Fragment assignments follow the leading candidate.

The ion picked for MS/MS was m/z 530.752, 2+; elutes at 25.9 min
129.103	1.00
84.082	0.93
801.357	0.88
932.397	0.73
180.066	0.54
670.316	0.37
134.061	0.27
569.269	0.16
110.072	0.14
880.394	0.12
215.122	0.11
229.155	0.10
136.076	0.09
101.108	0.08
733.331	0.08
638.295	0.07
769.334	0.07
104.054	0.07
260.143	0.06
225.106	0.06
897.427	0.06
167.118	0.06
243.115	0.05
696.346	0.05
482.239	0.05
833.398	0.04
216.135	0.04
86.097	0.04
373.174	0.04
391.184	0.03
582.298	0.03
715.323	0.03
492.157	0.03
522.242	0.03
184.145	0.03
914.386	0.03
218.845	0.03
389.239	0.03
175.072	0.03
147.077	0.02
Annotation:
| m/z | ion |
|---|---|
| 84.082 | Imm-K-NH3 |
| 801.357 | y7 |
| 932.397 | y8 |
| 670.316 | y6 |
| 569.269 | y5 |
| 136.076 | Imm-Y |
| 101.108 | a1 |
| 104.054 | Imm-M |
| 260.143 | b2 |
| 243.115 | b2-NH3 |
| 482.239 | y4 |
| 373.174 | b3-H2O |
| 391.184 | b3 |
| 522.242 | p-NH3 2+ |
| 914.386 | y8-H2O |
Leading candidate: KMMTSSGRY
Est. probability: 0.99
Alternatives: none in contention
Chemical formula: C43H73N13O14S2 | Monoisotopic mass: 1059.4841 Da | Protein match: Secernin-3 (SCRN3, Q0VDG4) | Residues: 232-240 | Stretches of unproven order: S6-Y9

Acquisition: Sample from Homo sapiens. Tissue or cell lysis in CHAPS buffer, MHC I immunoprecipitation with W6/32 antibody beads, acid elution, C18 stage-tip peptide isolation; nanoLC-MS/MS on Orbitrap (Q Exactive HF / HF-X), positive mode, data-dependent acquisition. Experimental condition: extract: MHC class I immunoprecipitated peptides. Which protease was used? None; the peptides were measured undigested.